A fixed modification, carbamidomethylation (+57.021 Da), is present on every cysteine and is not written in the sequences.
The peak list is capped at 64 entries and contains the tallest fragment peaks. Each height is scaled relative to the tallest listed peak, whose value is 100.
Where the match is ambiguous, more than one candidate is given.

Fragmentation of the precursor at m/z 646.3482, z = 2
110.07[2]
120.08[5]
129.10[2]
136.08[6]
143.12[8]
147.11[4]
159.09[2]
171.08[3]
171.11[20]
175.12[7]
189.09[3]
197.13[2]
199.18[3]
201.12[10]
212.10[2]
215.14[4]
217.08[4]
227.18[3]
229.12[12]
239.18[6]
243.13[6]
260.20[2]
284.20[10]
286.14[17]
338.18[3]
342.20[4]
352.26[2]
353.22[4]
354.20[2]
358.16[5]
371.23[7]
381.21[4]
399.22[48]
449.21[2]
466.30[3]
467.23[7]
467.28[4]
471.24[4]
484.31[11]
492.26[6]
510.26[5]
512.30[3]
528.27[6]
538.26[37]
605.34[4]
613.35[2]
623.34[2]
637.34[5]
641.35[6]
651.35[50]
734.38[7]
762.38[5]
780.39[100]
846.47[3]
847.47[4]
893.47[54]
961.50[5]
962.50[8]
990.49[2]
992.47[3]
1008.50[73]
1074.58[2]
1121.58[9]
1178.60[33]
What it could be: {"LGLDIEIAT[+27.9949]YR": "very likely"}
PTMs: formylation on T9 | Monoisotopic mass: 1290.6820 Da | Precursor error: -0.1 ppm | Intensity explained: 84% | Backbone bonds with an ion: 10 of 10 | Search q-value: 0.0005 | Measured neutral mass: 1290.682 Da
Peak assignments:
175.12 → y1
338.18 → y2
467.23 → y3
538.26 → y4
651.35 → y5
780.39 → y6
893.47 → y7
1008.50 → y8
1121.58 → y9
1178.60 → y10
171.11 → b2
284.20 → b3
399.22 → b4
512.30 → b5
641.35 → b6
449.21 → y3-H2O
762.38 → y6-H2O
990.49 → y8-H2O
381.21 → b4-H2O
623.34 → b6-H2O
143.12 → a2
371.23 → a4
484.31 → a5
613.35 → a6
637.34 → precursor-H2O²⁺
201.12 → internal LD-CO
215.14 → internal IE-CO
229.12 → internal LD
243.13 → internal IE
286.14 → internal GLD
342.20 → internal LDI
358.16 → internal DIE
471.24 → internal LDIE
136.08 → Imm-Y

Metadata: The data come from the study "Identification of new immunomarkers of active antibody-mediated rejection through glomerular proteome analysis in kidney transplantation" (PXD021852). The sample derives from Homo sapiens. Conditions of this sample: material: laser-microdissected glomeruli from FFPE kidney allograft biopsy. Proteins were subjected to digestion with trypsin. Spectrometer: Orbitrap Fusion Lumos.